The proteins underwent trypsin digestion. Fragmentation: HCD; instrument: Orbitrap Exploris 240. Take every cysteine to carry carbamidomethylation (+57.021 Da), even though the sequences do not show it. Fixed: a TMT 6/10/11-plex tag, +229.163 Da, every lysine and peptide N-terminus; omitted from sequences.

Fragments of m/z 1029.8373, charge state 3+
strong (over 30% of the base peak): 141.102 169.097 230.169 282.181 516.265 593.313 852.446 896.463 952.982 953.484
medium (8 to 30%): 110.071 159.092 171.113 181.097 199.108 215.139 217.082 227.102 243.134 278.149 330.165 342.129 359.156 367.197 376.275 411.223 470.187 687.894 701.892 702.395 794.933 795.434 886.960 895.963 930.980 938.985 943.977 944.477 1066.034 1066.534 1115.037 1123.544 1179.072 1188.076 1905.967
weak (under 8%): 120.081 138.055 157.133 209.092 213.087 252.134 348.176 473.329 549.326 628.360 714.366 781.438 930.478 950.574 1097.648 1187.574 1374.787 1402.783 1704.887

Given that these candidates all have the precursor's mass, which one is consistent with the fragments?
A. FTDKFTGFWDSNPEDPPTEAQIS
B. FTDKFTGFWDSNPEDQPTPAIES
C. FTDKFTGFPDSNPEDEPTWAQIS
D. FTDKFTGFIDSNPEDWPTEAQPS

Option B. Matching the b and y ions to the spectrum gives 13 for A, 17 for B, 7 for C and 7 for D.

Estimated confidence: 99%
Assigned peaks: 953.484 [b12^2 M+1], 952.982 [b12^2], 852.446 [b10^2], 516.265 [y5], 230.169 [tag ion], 896.463 [b11^2 M+1], 593.313 [b3], 282.181 [int PAI], 944.477 [b12-NH3^2], 1123.544 [b15^2], 702.395 [b8^2 M+1], 411.223 [int PAIE], 470.187 [int PEDQ], 701.892 [b8^2], 342.129 [int PED], 895.963 [b11^2], 217.082 [y2-H2O], 1066.534 [b14^2 M+1], 367.197 [int PTPA], 330.165 [y3-H2O], 795.434 [b9^2 M+1], 943.977 [b12-H2O^2], 794.933 [b9^2], 886.960 [b11-H2O^2], 1115.037 [b15-NH3^2], 159.092 [Imm-W], 1066.034 [b14^2], 1179.072 [b16-NH3^2], 120.081 [Imm-F], 348.176 [y3], 714.366 [y7], 1097.648 [b5], 1187.574 [b16^2], 628.360 [b7^2], 549.326 [b5^2], 1374.787 [a8], 1402.783 [b8], 950.574 [b4]